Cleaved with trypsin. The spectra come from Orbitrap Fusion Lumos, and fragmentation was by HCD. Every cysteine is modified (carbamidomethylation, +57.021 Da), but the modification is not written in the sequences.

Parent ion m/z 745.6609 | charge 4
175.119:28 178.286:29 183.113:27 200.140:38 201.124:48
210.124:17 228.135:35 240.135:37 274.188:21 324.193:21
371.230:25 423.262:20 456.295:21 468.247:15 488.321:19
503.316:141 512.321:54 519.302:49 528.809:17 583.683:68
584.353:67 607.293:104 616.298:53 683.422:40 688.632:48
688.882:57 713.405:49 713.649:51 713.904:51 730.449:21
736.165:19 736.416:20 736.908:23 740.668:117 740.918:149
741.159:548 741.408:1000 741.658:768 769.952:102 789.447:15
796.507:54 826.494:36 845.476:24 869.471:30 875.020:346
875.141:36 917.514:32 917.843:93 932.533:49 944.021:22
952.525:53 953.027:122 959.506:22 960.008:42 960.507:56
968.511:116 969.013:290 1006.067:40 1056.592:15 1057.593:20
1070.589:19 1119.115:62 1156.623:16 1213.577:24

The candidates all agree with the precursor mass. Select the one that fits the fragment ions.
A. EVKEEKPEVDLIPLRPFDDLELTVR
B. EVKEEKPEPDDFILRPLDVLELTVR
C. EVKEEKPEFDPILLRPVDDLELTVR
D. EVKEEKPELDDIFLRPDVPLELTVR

C
The b and y ions that match come to 11 for A, 9 for B, 19 for C and 9 for D.

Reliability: near certain, 99%
Peak labels: {"y1": 175.119, "a2": 201.124, "y2": 274.188, "b4-H2O": 468.247, "y4": 488.321, "y15+++": 583.683, "b10-H2O++": 607.293, "b10++": 616.298, "y23++++": 688.632, "y23++++ M+1": 688.882, "y12++": 713.405, "y12++ M+1": 713.904, "y6": 730.449, "parent-H2O++++": 741.159, "parent-NH3++++": 741.408, "parent-NH3++++ M+1": 741.658, "y13++": 769.952, "y14++": 826.494, "y7": 845.476, "y15++": 875.020, "y22+++": 875.141, "y23+++": 917.843, "y16++": 932.533, "y8": 960.507, "y17++": 1006.067, "y18++": 1070.589, "y19++": 1119.115, "y10": 1156.623, "b10-H2O": 1213.577}